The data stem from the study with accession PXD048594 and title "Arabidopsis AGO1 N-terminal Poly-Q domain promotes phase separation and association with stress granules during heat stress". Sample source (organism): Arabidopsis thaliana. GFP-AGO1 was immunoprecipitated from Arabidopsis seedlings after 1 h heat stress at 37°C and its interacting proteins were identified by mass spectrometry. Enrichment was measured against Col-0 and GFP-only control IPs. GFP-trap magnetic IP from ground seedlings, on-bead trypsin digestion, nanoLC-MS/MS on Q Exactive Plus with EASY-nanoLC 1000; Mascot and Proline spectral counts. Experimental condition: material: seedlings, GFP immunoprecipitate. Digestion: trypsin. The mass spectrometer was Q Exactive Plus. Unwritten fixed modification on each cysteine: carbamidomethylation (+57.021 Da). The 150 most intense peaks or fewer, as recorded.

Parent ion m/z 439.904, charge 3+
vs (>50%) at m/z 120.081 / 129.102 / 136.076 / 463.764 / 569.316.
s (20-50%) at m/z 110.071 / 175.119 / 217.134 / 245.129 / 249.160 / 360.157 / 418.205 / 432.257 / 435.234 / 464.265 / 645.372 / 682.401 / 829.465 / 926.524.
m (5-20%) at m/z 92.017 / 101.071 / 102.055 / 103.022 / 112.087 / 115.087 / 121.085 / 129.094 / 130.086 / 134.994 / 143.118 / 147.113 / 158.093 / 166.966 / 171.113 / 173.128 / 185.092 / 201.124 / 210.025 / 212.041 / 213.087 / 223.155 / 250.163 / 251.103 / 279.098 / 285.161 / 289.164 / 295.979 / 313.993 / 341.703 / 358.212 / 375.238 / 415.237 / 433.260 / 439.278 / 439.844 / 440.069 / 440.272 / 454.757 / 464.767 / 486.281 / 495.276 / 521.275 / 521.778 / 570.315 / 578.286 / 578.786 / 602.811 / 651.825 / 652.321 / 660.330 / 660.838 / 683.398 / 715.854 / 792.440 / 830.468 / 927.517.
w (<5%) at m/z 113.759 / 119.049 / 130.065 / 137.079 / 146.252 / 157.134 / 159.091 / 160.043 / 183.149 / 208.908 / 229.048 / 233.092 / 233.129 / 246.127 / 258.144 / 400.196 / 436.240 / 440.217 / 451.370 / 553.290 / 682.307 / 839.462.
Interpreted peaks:
110.071 → H immonium
112.087 → R-17 immonium
120.081 → F immonium
121.085 → F immonium isotope
136.076 → Y immonium
137.079 → Y immonium isotope
143.118 → internal GI-28
158.093 → y(1)-17
171.113 → internal GI
173.128 → internal IS-28
175.119 → y(1)
185.092 → internal DP-28
201.124 → internal IS
213.087 → internal DP
245.129 → y(2)-17
249.160 → a(2)
250.163 → a(2) isotope
251.103 → internal YD-28
258.144 → internal GIS
279.098 → internal YD
285.161 → y(5)^2+
341.703 → y(6)^2+
358.212 → y(3)-17
360.157 → internal DPF
375.238 → y(3)
415.237 → y(7)^2+
432.257 → y(4)
433.260 → y(4) isotope
454.757 → y(8)-18^2+
463.764 → y(8)^2+
464.265 → y(8)^2+ isotope
464.767 → y(8)^2+ 2nd isotope
521.275 → y(9)^2+
521.778 → y(9)^2+ isotope
569.316 → y(5)
570.315 → y(5) isotope
602.811 → y(10)^2+
682.401 → y(6)
829.465 → y(7)
830.468 → y(7) isotope
926.524 → y(8)
Best match: IYDPFLHGISR
How sure: 0.99
Modified residues: none
Molecular formula: C62H92N16O16
Matched intensity: 63%
Protein's organism: Arabidopsis thaliana